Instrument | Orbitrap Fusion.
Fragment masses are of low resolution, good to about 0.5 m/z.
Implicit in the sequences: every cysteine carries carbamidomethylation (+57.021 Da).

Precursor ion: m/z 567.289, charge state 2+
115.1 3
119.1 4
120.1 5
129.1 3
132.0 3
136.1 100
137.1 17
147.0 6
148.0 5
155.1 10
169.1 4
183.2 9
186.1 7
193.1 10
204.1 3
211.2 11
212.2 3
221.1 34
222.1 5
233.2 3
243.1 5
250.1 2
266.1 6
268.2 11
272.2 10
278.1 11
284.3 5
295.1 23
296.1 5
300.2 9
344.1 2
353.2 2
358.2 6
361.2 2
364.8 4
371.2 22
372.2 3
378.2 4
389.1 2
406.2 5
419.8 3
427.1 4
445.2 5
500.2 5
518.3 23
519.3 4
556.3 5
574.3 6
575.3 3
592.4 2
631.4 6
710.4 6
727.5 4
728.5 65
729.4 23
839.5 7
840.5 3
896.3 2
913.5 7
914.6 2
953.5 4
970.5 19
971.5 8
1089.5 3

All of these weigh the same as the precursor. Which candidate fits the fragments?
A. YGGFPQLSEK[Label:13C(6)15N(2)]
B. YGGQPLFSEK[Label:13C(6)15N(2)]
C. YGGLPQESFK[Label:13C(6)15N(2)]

B, YGGQPLFSEK[Label:13C(6)15N(2)].

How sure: 0.99
Fragment matches:
155.1,y1
284.3,y2
371.2,y3
518.3,y4
631.4,y5
728.5,y6
364.8,y6²⁺
913.5,y8
970.5,y9
221.1,b2
278.1,b3
406.2,b4
266.1,y2-H2O
353.2,y3-H2O
500.2,y4-H2O
710.4,y6-H2O
839.5,y7-NH3
953.5,y9-NH3
389.1,b4-NH3
193.1,a2
250.1,a3
378.2,a4
120.1,immonium F
372.2,y3 iso1
519.3,y4 iso1
729.4,y6 iso1
840.5,y7-NH3 iso1
914.6,y8 iso1
971.5,y9 iso1